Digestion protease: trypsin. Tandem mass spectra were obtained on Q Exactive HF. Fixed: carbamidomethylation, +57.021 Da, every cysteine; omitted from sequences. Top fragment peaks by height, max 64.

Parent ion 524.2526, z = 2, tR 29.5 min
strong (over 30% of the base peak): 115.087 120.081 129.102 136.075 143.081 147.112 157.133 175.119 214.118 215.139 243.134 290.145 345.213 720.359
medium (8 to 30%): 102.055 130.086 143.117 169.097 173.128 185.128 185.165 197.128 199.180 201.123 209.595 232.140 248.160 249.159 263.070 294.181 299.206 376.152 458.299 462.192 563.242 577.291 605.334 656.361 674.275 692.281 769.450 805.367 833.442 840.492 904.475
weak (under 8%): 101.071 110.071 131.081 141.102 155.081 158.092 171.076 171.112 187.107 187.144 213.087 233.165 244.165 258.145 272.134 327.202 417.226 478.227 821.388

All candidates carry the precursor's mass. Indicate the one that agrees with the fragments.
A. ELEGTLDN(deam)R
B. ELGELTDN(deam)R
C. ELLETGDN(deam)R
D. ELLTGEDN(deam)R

Which one? C, ELLETGDN(deam)R.

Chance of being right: 99%
Peak identities: 102.055 is a1, 158.092 is y1-NH3, 175.119 is y1, 215.139 is a2, 243.134 is b2, 272.134 is y2-H2O, 290.145 is y2, 462.192 is y4, 563.242 is y5, 674.275 is y6-H2O, 692.281 is y6, 805.367 is y7